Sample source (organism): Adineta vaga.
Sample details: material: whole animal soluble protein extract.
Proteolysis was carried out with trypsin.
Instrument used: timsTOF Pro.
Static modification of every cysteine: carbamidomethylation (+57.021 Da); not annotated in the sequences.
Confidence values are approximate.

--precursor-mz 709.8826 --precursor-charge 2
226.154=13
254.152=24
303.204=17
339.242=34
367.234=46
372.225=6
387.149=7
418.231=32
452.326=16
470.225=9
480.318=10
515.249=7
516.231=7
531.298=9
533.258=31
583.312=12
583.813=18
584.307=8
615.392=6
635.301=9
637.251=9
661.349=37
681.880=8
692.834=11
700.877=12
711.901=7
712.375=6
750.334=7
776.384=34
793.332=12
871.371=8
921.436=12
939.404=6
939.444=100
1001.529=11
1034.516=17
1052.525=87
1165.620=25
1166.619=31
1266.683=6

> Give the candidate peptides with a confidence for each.
1. GPVIIYDKDN[+0.9840]GVK 98%

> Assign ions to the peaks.
939.444 -> y8, 1052.525 -> y9, 367.234 -> b4, 661.349 -> y6, 339.242 -> a4, 776.384 -> y7, 418.231 -> y4, 1166.619 -> y10 M+1, 533.258 -> y5, 1165.620 -> y10, 254.152 -> b3, 1034.516 -> y9-H2O, 303.204 -> y3, 452.326 -> a5, 226.154 -> a3, 921.436 -> y8-H2O, 700.877 -> precursor-H2O 2+, 583.312 -> y10 2+, 1001.529 -> b9, 480.318 -> b5, 470.225 -> y8 2+, 515.249 -> y5-H2O, 516.231 -> y5-NH3, 387.149 -> int. DN[+0.9840]GV